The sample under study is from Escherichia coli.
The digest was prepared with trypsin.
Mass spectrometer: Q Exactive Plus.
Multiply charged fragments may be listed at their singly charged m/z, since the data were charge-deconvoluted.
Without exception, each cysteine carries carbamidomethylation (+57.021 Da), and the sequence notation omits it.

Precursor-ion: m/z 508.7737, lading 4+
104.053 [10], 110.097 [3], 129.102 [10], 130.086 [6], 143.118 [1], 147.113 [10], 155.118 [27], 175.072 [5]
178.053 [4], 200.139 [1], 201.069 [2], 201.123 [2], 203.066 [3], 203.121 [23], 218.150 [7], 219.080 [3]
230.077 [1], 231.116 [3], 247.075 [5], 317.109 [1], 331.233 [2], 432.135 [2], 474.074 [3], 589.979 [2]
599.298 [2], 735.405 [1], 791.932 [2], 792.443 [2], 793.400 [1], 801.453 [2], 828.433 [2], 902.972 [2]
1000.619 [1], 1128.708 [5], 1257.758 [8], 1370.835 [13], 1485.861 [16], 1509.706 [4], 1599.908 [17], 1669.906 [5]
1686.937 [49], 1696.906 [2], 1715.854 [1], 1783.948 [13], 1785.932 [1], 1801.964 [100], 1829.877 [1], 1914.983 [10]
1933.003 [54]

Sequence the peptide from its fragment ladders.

Precursor neutral mass is 2031.066 Da (m/z 508.7737, charge state 4+).

y series, read from the C-terminus, beginning at water plus a proton (19.018):
y1 147.113: +128.095 = K
y2 218.150: +71.037 = A
y3 331.233: +113.083 = L/I
y 1000.619: +669.386 = an unresolved gap
y 1128.708: +128.089 = K
y 1257.758: +129.050 = E
y 1370.835: +113.077 = L/I
y 1485.861: +115.026 = D
y 1599.908: +114.047 = N
y 1686.937: +87.029 = S
y 1801.964: +115.027 = D
y 1933.003: +131.039 = M
Last y -> MH+ (whole peptide): 99.07 = V

So far the sequence reads VMDSNDLEK[gap 669.386]LAK, with masses in place of the unread parts. Read L as L or I.

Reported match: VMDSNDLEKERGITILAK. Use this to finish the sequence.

The gap of 669.386 is ERGITI, calculated 669.381.
Whole peptide: calculated 2031.067 Da, measured 2031.066.

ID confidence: 0.99
Peak identities: y16 = 1801.96, y17 = 1933.00, y15 = 1686.94, a2 = 203.12, y14 = 1599.91, y13 = 1485.86, y12 = 1370.84, y16-H2O = 1783.95, y17-H2O = 1914.98, y1-H2O = 129.10, y1 = 147.11, imm M = 104.05, y11 = 1257.76, y2 = 218.15, y1-NH3 = 130.09, y10 = 1128.71, int. DS-CO = 175.07, y15-NH3 = 1669.91, int. MD = 247.08, int. DS = 203.07, b2 = 231.12, int. MD-CO = 219.08, int. DSND = 432.14, y3 = 331.23, y2-NH3 = 201.12, y2-H2O = 200.14, y9 = 1000.62, int. DSN = 317.11, int. ND = 230.08